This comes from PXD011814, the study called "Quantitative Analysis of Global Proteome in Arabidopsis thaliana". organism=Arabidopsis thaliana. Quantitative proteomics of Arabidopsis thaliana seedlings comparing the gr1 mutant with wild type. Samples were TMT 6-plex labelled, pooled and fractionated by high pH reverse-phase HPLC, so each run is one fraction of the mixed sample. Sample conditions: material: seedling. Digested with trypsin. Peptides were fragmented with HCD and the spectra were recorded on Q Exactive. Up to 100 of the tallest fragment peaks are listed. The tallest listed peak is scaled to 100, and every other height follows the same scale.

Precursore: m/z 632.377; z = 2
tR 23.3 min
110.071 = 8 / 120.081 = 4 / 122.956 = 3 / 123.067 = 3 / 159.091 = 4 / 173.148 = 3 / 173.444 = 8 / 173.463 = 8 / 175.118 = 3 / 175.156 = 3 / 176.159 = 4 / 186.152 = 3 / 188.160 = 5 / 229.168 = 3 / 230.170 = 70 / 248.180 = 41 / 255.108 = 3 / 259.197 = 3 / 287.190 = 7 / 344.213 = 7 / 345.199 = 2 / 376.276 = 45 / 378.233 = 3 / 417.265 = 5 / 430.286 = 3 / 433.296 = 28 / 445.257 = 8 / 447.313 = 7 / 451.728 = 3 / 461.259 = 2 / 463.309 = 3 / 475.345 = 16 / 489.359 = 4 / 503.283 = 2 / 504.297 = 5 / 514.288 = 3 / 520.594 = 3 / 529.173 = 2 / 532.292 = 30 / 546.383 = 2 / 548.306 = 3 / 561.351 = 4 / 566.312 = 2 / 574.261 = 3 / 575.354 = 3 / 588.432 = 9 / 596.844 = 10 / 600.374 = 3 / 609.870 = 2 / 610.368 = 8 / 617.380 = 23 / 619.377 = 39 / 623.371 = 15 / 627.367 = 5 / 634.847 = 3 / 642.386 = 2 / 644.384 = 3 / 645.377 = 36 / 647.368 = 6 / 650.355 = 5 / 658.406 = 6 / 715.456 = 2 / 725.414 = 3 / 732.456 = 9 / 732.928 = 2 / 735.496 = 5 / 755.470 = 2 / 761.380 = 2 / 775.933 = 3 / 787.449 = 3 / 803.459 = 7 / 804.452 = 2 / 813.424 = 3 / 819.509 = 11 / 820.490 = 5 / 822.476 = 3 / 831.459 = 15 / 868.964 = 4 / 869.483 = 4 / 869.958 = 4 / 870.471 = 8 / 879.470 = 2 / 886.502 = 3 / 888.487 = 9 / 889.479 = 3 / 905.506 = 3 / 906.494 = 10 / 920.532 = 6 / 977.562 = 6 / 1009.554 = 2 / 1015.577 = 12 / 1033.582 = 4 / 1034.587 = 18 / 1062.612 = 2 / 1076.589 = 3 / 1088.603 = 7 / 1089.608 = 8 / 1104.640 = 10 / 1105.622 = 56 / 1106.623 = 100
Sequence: (+229.16)-GGTSIWGK(+229.16), probability 99%
Mods: a TMT 6/10/11-plex tag on the N-terminus and a TMT 6/10/11-plex tag on K8
Molecular formula: C52[13C]8H96N12[15N]2O15
Share of listed intensity explained: 43%
Bonds covered: 7 of 7
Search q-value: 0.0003
Measured neutral mass: 1262.739 Da
Stretches of unproven order: none
Identified fragments:
230.17  tag ion
376.28  y1+
619.38  y3+
645.38  b5+
532.29  b4+
433.30  y2+
617.38  a5+
831.46  b6+
623.37  p-H2O++
732.46  y4+
888.49  b7+
445.26  b3+
870.47  b7-H2O+
803.46  a6+
287.19  b1+
344.21  b2+
920.53  y6+
977.56  y7+
627.37  b5-H2O+
417.27  a3+
504.30  a4+
159.09  imm(W)
259.20  a1+
514.29  b4-H2O+